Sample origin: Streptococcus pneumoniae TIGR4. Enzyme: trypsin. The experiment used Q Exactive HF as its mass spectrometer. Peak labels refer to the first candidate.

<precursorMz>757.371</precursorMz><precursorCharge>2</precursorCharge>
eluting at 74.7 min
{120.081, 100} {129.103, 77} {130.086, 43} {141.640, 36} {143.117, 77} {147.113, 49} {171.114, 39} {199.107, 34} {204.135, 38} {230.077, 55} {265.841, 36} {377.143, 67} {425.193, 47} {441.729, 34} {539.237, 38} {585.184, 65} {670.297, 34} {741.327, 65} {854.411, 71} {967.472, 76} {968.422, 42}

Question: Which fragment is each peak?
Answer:
y1 +K: 147.113
y6: 741.327
y7 +L: 854.411
b2 +AV: 171.114
y1-H2O: 129.103
y1-NH3: 130.086
a2: 143.117
internal ND: 230.077
imm. F: 120.081

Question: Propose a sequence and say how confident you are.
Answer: AVNDFILAMNYDK (almost certain, 99%)

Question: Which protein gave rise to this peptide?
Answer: Pneumolysin (ply, P0C2J9), residues 5 to 17.

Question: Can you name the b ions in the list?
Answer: b2.

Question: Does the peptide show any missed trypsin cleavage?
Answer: No missed sites.

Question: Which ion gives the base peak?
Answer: The signal at m/z 120.081 is annotated imm. F: the immonium ion of phenylalanine.